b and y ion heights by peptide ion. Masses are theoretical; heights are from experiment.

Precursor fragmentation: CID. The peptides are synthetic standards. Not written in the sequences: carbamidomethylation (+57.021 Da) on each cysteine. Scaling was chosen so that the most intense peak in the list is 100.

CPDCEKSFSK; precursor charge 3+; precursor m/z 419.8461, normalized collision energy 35
```text
pk 147.113 7 <y(1)>
pk 191.110 1 <y(3)++>
pk 234.145 16 <y(2)>
pk 258.091 4 <b(2)>
pk 298.674 7 <y(5)++>
pk 363.195 9 <y(6)++>
pk 373.118 15 <b(3)>
pk 381.213 8 <y(3)>
pk 395.647 4 <b(6)++>
pk 439.163 3 <b(7)++>
pk 443.210 53 <y(7)++>
pk 468.245 24 <y(4)>
pk 500.724 61 <y(8)++>
pk 512.697 15 <b(8)++>
pk 533.148 9 <b(4)>
pk 549.250 100 <y(9)++>
pk 556.213 32 <b(9)++>
pk 596.340 5 <y(5)>
pk 662.191 7 <b(5)>
pk 725.383 1 <y(6)>
pk 790.286 1 <b(6)>
pk 877.318 1 <b(7)>
pk 885.413 2 <y(7)>
pk 1000.440 1 <y(8)>
pk 1024.386 1 <b(8)>
```

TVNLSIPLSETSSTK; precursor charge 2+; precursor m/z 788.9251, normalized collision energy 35
```text
pk 248.160 1 <y(2)>
pk 315.166 2 <b(3)>
pk 335.193 1 <y(3)>
pk 370.177 1 <y(7)++>
pk 422.225 1 <y(4)>
pk 428.250 4 <b(4)>
pk 475.245 1 <y(9)++>
pk 515.282 4 <b(5)>
pk 523.272 2 <y(5)>
pk 531.787 1 <y(10)++>
pk 575.304 6 <y(11)++>
pk 628.366 16 <b(6)>
pk 652.315 1 <y(6)>
pk 688.867 12 <y(13)++>
pk 725.419 1 <b(7)>
pk 738.401 1 <y(14)++>
pk 739.347 3 <y(7)>
pk 838.503 1 <b(8)>
pk 852.431 1 <y(8)>
pk 925.535 1 <b(9)>
pk 949.484 100 <y(9)>
pk 1054.578 1 <b(10)>
pk 1062.568 15 <y(10)>
pk 1149.600 12 <y(11)>
pk 1155.626 1 <b(11)>
pk 1242.658 1 <b(12)>
pk 1262.684 3 <y(12)>
pk 1329.690 1 <b(13)>
pk 1376.727 2 <y(13)>
pk 1430.737 1 <b(14)>
```

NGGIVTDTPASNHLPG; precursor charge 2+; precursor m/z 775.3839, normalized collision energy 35
```text
pk 229.093 11 <b(3)>
pk 286.176 1 <y(3)>
pk 342.177 31 <b(4)>
pk 423.235 4 <y(4)>
pk 441.246 16 <b(5)>
pk 447.227 1 <y(9)++>
pk 537.278 4 <y(5)>
pk 542.293 7 <b(6)>
pk 555.265 2 <y(11)++>
pk 604.799 8 <y(12)++>
pk 624.310 15 <y(6)>
pk 632.799 6 <b(13)++>
pk 657.320 18 <b(7)>
pk 661.341 11 <y(13)++>
pk 689.341 44 <b(14)++>
pk 689.852 19 <y(14)++>
pk 695.347 6 <y(7)>
pk 718.362 5 <y(15)++>
pk 737.868 45 <b(15)++>
pk 758.368 39 <b(8)>
pk 792.400 58 <y(8)>
pk 855.421 2 <b(9)>
pk 893.448 33 <y(9)>
pk 926.458 8 <b(10)>
pk 1008.474 37 <y(10)>
pk 1013.490 3 <b(11)>
pk 1109.522 100 <y(11)>
pk 1127.533 1 <b(12)>
pk 1208.591 100 <y(12)>
pk 1264.592 3 <b(13)>
pk 1321.675 2 <y(13)>
pk 1377.676 39 <b(14)>
pk 1378.696 15 <y(14)>
```

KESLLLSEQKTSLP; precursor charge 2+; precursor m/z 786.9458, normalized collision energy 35
```text
pk 229.155 1 <y(2)>
pk 258.145 2 <b(2)>
pk 316.187 1 <y(3)>
pk 345.177 1 <b(3)>
pk 386.234 1 <b(7)++>
pk 417.234 1 <y(4)>
pk 445.235 1 <y(8)++>
pk 458.261 3 <b(4)>
pk 545.329 1 <y(5)>
pk 558.319 3 <y(10)++>
pk 571.345 7 <b(5)>
pk 578.832 2 <b(10)++>
pk 629.356 3 <b(11)++>
pk 658.377 3 <y(12)++>
pk 672.872 9 <b(12)++>
pk 673.388 9 <y(6)>
pk 684.429 17 <b(6)>
pk 729.414 100 <b(13)++>
pk 771.461 10 <b(7)>
pk 802.430 1 <y(7)>
pk 889.463 3 <y(8)>
pk 900.504 4 <b(8)>
pk 1002.547 3 <y(9)>
pk 1028.562 5 <b(9)>
pk 1115.631 2 <y(10)>
pk 1156.657 2 <b(10)>
pk 1228.715 1 <y(11)>
pk 1257.705 1 <b(11)>
pk 1315.747 2 <y(12)>
pk 1344.737 2 <b(12)>
pk 1444.789 1 <y(13)>
pk 1457.821 2 <b(13)>
```

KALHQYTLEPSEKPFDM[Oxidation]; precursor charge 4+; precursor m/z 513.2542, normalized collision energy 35
```text
pk 150.766 1 <b(4)+++>
pk 157.115 1 <b(3)++>
pk 166.053 7 <y(1)>
pk 200.139 1 <b(2)>
pk 225.645 1 <b(4)++>
pk 247.806 1 <b(6)+++>
pk 281.080 8 <y(2)>
pk 281.489 8 <b(7)+++>
pk 289.674 3 <b(5)++>
pk 313.223 1 <b(3)>
pk 319.184 1 <b(8)+++>
pk 327.152 1 <y(5)++>
pk 362.198 5 <b(9)+++>
pk 371.206 3 <b(6)++>
pk 391.673 5 <y(6)++>
pk 394.549 3 <b(10)+++>
pk 421.730 6 <b(7)++>
pk 423.559 27 <b(11)+++>
pk 428.149 1 <y(3)>
pk 435.189 1 <y(7)++>
pk 450.282 10 <b(4)>
pk 466.574 3 <b(12)+++>
pk 478.272 16 <b(8)++>
pk 483.715 44 <y(8)++>
pk 525.201 12 <y(4)>
pk 542.793 100 <b(9)++>
pk 548.237 1 <y(9)++>
pk 578.341 2 <b(5)>
pk 579.931 1 <y(14)+++>
pk 590.646 29 <b(15)+++>
pk 591.319 29 <b(10)++>
pk 604.779 1 <y(10)++>
pk 617.626 7 <y(15)+++>
pk 628.988 41 <b(16)+++>
pk 634.835 8 <b(11)++>
pk 641.305 2 <y(16)+++>
pk 653.296 14 <y(5)>
pk 655.303 3 <y(11)++>
pk 699.357 15 <b(12)++>
pk 736.834 1 <y(12)++>
pk 741.404 1 <b(6)>
pk 763.404 1 <b(13)++>
pk 782.339 16 <y(6)>
pk 800.864 1 <y(13)++>
pk 842.452 1 <b(7)>
pk 869.371 4 <y(7)>
pk 869.393 4 <y(14)++>
pk 885.465 1 <b(15)++>
pk 942.978 1 <b(16)++>
pk 955.536 1 <b(8)>
pk 966.424 3 <y(8)>
pk 1084.579 3 <b(9)>
pk 1095.466 1 <y(9)>
```

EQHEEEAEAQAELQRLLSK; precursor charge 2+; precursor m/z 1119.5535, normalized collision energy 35
```text
pk 347.229 6 <y(3)>
pk 395.167 13 <b(3)>
pk 460.313 9 <y(4)>
pk 524.210 15 <b(4)>
pk 527.210 2 <b(9)++>
pk 529.322 3 <y(9)++>
pk 616.414 35 <y(5)>
pk 653.253 20 <b(5)>
pk 691.279 3 <b(12)++>
pk 693.391 3 <y(12)++>
pk 728.910 6 <y(13)++>
pk 744.473 25 <y(6)>
pk 782.295 29 <b(6)>
pk 793.431 3 <y(14)++>
pk 811.850 1 <b(14)++>
pk 853.332 32 <b(7)>
pk 857.557 69 <y(7)>
pk 857.952 69 <y(15)++>
pk 946.443 61 <b(16)++>
pk 982.375 92 <b(8)>
pk 986.599 46 <y(8)>
pk 1053.412 41 <b(9)>
pk 1057.636 80 <y(9)>
pk 1181.471 31 <b(10)>
pk 1185.695 45 <y(10)>
pk 1252.508 24 <b(11)>
pk 1256.732 100 <y(11)>
pk 1381.550 31 <b(12)>
pk 1385.775 43 <y(12)>
pk 1456.812 62 <y(13)>
pk 1494.634 17 <b(13)>
pk 1585.854 33 <y(14)>
pk 1622.693 14 <b(14)>
pk 1714.897 26 <y(15)>
pk 1778.794 8 <b(15)>
pk 1843.940 10 <y(16)>
pk 1891.878 5 <b(16)>
pk 1980.999 2 <y(17)>
```